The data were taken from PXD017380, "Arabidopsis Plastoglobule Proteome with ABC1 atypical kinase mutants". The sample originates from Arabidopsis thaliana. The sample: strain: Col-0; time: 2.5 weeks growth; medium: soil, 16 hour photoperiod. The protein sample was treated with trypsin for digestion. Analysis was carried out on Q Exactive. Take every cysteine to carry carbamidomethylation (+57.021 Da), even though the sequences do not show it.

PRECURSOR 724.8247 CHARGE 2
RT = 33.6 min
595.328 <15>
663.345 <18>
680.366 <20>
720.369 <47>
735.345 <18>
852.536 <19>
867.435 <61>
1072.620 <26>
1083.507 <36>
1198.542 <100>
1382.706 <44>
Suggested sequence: SYDSEFGGFGSAPK (prob. 0.90)
Modifications: none
Mass error: +6.4 ppm
Bonds covered: 5 of 13
Precursor neutral mass: 1447.635 Da
Residues the ladder does not order: S1-Y2, S4-E5, G8-K14
Interpreted peaks:
595.328 <15> (?)
663.345 <18> (y7)
680.366 <20> (?)
720.369 <47> (y8)
735.345 <18> (?)
852.536 <19> (?)
867.435 <61> (y9)
1072.620 <26> (?)
1083.507 <36> (y11)
1198.542 <100> (y12)
1382.706 <44> (?)